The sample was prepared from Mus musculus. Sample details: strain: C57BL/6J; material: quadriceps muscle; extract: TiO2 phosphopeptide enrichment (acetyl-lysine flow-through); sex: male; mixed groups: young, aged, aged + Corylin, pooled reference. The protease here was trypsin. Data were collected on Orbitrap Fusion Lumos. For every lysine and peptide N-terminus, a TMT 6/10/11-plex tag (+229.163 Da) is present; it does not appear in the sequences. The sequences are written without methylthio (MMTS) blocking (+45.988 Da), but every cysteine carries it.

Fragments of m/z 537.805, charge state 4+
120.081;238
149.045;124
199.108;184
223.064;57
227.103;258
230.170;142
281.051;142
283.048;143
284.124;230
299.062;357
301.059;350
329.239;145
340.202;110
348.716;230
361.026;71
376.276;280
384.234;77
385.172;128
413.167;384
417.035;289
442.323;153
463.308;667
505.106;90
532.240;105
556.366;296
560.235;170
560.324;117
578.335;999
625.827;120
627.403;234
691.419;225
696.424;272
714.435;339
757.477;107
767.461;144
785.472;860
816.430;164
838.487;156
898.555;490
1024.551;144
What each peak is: imm F = 120.081; PE-CO internal = 199.108; PE internal = 227.103; intact tag = 230.170; PEG internal = 284.124; b1 = 329.239; y1 = 376.276; PEGQ[+0.9840] internal = 413.167; b2 = 442.323; y2 = 463.308; b3 = 556.366; PEGQ[+0.9840]F internal = 560.235; y3-H2O = 560.324; y3 = 578.335; y9(2+) = 625.827; b4 = 627.403; y4 = 691.419; b5-H2O = 696.424; b5 = 714.435; a6 = 757.477; b6-H2O = 767.461; b6 = 785.472; y5 = 838.487; b7 = 898.555; y7 = 1024.551
Leading candidate: VLNASAIPEGQ[+0.9840]FIDSK - 0.90
Mods: deamidation on Q11
Elemental formula: C91[13C]8H160N20[15N]2O30
Calculated monoisotopic mass: 2147.1880 Da
Matched intensity: 75%
Observed mass: 2147.191 Da
Residues the ladder does not order: P8-E9, G10-Q11